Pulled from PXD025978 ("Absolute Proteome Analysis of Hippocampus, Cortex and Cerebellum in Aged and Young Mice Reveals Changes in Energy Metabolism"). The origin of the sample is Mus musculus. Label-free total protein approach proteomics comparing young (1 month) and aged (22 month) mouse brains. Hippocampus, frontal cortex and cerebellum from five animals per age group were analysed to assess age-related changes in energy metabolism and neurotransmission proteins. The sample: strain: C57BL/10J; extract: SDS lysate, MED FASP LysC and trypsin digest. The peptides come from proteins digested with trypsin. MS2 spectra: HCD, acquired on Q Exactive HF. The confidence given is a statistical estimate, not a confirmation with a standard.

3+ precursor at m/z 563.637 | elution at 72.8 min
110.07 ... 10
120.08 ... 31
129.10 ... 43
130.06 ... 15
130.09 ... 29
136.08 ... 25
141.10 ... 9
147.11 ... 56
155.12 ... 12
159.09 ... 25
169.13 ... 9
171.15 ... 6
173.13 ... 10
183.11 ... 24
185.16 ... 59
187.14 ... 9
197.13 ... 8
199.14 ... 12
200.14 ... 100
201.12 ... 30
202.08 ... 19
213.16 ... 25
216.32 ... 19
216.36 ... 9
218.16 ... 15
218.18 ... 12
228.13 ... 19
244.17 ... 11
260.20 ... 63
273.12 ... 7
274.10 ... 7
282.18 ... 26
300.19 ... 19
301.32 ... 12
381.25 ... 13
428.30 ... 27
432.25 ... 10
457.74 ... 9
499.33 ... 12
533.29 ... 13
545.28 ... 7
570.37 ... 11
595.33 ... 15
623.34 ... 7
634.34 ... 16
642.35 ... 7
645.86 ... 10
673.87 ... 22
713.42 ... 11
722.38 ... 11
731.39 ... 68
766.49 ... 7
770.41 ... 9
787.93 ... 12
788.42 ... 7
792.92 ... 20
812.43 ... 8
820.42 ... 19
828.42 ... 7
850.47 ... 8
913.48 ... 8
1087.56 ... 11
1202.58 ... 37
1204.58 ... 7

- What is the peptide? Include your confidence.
  NLDTVRAVWTTGDIK, probability 99%

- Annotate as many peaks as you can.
  y1-H2O (129.10), y1-NH3 (130.09), y1 (147.11), Imm-W (159.09), a2 (200.14), b2 (228.13), y2 (260.20), int(TGD) (274.10), y4 (432.25), y5 (533.29), y6 (634.34), y12++ (673.87), y13-H2O++ (722.38), y13++ (731.39), b7 (770.41), y14++ (787.93), y7 (820.42)

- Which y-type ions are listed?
  y1, y2, y4, y5, y6, y7, y12, y13 and y14.

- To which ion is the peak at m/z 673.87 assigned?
  The peak at m/z 673.87 comes from y12++, that is, the last 12 residues (TVRAVWTTGDIK), charge 2+.

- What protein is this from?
  Katanin p80 WD40 repeat-containing subunit B1 (Katnb1, Q8BG40), residues 511 to 525.

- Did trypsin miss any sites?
  Yes, 1: after R6.